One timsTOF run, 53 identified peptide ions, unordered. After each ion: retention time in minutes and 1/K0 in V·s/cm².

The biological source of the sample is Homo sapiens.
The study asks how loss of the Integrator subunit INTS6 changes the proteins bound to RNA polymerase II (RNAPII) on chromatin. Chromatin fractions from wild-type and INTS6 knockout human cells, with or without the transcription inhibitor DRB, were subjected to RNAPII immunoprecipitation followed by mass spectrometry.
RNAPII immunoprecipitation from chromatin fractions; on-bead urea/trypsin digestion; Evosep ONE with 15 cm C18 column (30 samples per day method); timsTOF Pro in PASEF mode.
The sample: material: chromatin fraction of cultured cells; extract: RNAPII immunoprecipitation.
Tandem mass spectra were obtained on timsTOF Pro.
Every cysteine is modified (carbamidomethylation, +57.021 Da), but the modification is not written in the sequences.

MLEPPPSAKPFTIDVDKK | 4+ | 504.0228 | 23.8 min | 0.817
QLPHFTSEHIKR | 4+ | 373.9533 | 12.5 min | 0.738
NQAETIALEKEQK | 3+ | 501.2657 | 12.5 min | 0.775
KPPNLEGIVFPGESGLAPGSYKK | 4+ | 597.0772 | 28.7 min | 0.888
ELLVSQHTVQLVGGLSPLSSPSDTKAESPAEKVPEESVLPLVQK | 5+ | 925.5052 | 35.5 min | 1.089
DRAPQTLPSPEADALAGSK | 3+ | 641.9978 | 20.6 min | 0.852
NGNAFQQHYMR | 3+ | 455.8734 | 13.4 min | 0.748
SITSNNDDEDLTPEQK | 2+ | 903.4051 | 14.4 min | 1.031
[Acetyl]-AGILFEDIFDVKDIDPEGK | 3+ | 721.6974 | 42.9 min | 0.924
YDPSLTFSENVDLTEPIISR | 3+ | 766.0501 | 37.6 min | 0.893
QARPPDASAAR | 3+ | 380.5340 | 5.9 min | 0.745
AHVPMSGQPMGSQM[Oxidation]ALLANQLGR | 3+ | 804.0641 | 28.1 min | 0.930
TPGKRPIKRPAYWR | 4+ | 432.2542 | 9.1 min | 0.774
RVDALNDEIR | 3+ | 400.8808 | 14.4 min | 0.752
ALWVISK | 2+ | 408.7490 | 26.5 min | 0.749
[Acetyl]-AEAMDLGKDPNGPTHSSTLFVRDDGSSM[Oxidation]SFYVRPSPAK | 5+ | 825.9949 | 27.0 min | 1.011
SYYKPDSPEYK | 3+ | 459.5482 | 11.6 min | 0.762
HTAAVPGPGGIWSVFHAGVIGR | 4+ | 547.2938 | 34.6 min | 0.838
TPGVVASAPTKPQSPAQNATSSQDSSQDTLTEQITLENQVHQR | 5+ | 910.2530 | 23.4 min | 1.088
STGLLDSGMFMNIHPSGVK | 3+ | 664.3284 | 33.1 min | 0.889
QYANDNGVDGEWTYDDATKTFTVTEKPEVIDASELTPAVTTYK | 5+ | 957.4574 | 34.2 min | 1.136
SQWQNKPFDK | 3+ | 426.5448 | 12.9 min | 0.683
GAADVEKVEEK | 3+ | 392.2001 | 8.6 min | 0.738
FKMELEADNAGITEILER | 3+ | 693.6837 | 34.8 min | 0.844
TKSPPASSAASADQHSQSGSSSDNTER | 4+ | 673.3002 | 5.8 min | 0.776
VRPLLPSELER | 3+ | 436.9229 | 22.2 min | 0.719
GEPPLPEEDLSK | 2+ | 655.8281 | 20.0 min | 0.921
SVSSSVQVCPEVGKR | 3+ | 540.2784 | 14.0 min | 0.774
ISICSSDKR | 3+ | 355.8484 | 8.7 min | 0.672
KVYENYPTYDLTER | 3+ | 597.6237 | 19.8 min | 0.821
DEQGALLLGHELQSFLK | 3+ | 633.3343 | 42.4 min | 0.849
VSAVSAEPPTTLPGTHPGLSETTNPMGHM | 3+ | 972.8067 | 27.5 min | 1.027
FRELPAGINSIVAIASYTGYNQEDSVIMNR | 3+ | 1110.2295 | 42.0 min | 1.070
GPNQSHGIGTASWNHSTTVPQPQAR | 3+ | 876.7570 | 15.9 min | 0.955
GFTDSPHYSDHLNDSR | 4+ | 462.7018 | 13.8 min | 0.794
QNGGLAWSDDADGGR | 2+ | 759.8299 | 18.6 min | 0.965
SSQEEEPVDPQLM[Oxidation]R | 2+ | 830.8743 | 15.9 min | 1.000
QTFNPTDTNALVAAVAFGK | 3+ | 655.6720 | 40.3 min | 0.938
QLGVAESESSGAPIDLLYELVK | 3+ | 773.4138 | 42.8 min | 1.037
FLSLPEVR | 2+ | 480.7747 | 29.3 min | 0.805
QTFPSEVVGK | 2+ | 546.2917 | 18.3 min | 0.855
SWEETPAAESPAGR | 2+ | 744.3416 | 16.3 min | 0.947
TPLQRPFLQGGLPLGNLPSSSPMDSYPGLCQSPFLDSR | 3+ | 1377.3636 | 42.2 min | 1.169
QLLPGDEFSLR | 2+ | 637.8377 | 30.7 min | 0.924
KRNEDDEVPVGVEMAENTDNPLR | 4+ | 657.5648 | 24.4 min | 0.904
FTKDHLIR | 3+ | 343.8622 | 9.5 min | 0.700
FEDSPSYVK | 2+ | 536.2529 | 14.4 min | 0.845
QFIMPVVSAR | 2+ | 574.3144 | 29.1 min | 0.862
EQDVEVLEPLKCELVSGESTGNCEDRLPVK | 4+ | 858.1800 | 30.6 min | 1.097
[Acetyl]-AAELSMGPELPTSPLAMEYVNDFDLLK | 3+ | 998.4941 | 43.0 min | 1.202
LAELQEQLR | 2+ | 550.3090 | 19.1 min | 0.849
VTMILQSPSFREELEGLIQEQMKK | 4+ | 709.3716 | 41.8 min | 0.934
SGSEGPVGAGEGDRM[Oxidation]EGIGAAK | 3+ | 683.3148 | 12.0 min | 0.856